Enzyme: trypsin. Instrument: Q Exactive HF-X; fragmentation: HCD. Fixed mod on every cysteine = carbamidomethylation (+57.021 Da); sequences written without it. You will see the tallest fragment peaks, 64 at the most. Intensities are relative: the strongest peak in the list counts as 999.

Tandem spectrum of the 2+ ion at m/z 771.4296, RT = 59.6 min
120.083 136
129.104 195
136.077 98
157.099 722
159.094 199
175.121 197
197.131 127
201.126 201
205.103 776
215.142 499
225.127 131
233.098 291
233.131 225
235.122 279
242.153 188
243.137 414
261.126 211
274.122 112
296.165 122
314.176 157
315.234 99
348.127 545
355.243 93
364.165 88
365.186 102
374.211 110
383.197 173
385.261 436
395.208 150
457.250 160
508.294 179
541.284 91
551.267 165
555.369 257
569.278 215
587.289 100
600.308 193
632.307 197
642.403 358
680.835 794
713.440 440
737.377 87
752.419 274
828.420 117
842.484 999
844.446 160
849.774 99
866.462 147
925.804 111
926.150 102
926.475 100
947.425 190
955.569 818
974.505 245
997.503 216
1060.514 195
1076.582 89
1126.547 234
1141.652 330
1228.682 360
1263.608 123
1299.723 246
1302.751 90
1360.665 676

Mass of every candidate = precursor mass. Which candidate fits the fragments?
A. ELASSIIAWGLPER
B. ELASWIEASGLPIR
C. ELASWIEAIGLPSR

ELASWIEASGLPIR, choice B.

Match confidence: 0.99
Ions assigned: 159.094 [W immonium], 175.121 [y(1)], 215.142 [a(2)], 225.127 [b(2)-H2O], 243.137 [b(2)], 296.165 [b(3)-H2O], 314.176 [b(3)], 383.197 [b(4)-H2O], 385.261 [y(3)], 555.369 [y(5)], 569.278 [b(5)-H2O], 587.289 [b(5)], 642.403 [y(6)], 713.440 [y(7)], 842.484 [y(8)], 955.569 [y(9)], 1141.652 [y(10)], 1228.682 [y(11)], 1299.723 [y(12)]